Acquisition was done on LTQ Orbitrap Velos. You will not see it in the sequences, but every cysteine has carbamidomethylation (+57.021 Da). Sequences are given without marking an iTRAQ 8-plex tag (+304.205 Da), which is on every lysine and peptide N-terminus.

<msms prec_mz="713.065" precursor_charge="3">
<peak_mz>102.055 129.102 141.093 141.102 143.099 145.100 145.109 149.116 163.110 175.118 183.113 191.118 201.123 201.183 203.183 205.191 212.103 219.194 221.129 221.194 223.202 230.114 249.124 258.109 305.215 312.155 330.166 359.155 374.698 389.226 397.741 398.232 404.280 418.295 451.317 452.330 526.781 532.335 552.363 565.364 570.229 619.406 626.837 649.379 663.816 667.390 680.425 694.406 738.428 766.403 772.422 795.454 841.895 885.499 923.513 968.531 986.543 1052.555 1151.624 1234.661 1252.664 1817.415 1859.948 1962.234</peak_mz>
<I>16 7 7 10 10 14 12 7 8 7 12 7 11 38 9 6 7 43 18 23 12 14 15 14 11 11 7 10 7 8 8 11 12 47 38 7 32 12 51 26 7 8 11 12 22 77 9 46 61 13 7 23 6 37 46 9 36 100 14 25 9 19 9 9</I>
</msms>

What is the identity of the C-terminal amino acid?
Lysine, i.e. K.

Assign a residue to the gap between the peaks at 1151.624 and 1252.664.
The difference is 101.040, which corresponds to threonine (T), residue mass 101.048.

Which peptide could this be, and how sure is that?
IFETQEVTFADTK [almost certain, 99%]

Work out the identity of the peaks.
102.055 is immonium E, 183.113 is int VT-H2O, 201.123 is int VT, 212.103 is int TQ-H2O, 221.129 is int TF-CO, 230.114 is int TQ, 249.124 is int TF, 258.109 is int QE, 305.215 is whole tag, 312.155 is int EVT-H2O, 330.166 is int EVT, 359.155 is int ETQ, 418.295 is b1, 451.317 is y1, 552.363 is y2, 565.364 is b2, 649.379 is y3-H2O, 667.390 is y3, 694.406 is b3, 738.428 is y4, 795.454 is b4, 885.499 is y5, 923.513 is b5, 968.531 is y6-H2O, 986.543 is y6, 1052.555 is b6, 1151.624 is b7, 1234.661 is b8-H2O, 1252.664 is b8

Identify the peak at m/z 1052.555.
m/z 1052.555, ion b6, the first 6 residues (IFETQE), charge 1+.

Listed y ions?
y1, y2, y3, y4, y5 and y6.